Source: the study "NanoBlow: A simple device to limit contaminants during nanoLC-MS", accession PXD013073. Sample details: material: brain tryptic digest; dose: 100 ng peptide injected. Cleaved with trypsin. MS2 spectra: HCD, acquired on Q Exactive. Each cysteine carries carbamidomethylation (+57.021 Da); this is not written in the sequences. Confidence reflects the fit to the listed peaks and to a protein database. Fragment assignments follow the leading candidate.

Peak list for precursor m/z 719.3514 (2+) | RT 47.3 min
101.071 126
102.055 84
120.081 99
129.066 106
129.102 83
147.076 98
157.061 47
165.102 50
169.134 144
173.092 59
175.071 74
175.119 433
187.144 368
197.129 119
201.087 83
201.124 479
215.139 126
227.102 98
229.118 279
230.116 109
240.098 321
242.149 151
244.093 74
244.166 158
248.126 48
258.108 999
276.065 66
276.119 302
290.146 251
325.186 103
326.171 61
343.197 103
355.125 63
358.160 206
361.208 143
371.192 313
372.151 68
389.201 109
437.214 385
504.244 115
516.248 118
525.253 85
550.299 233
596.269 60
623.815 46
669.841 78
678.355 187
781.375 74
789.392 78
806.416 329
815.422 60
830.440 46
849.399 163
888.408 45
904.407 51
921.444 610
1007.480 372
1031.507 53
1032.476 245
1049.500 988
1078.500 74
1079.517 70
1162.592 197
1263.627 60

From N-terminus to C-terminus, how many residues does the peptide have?
The peptide has 12 residues.

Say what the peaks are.
101.071	Q immonium
120.081	F immonium
147.076	a2
157.061	b2-H2O
175.071	b2
175.119	y1
187.144	TI-CO internal
197.129	TI-H2O internal
215.139	TI internal
242.149	IQ internal
244.093	QD internal
248.126	a3
258.108	b3-H2O
276.119	b3
290.146	y2
325.186	TIQ-H2O internal
343.197	TIQ internal
361.208	a4
371.192	b4-H2O
372.151	QDQ internal
389.201	b4
437.214	y3
504.244	QLFD internal
516.248	y8-H2O++
525.253	y8++
550.299	y4
678.355	y5
789.392	y6-NH3
806.416	y6
888.408	b8
904.407	y7-NH3
921.444	y7
1032.476	y8-NH3
1049.500	y8
1162.592	y9
1263.627	y10

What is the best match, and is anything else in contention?
SSTIQDQQLFDR
Assignment confidence: almost certain

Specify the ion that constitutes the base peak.
m/z 258.108 is identified as b3-H2O, representing the first 3 residues (SST), charge 1+ after loss of water.

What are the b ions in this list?
b2, b3, b4 and b8.

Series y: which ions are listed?
y1, y2, y3, y4, y5, y6, y7, y8, y9 and y10.

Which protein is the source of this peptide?
Actin-binding protein WASF1 (Wasf1, Q8R5H6), residues 103 to 114.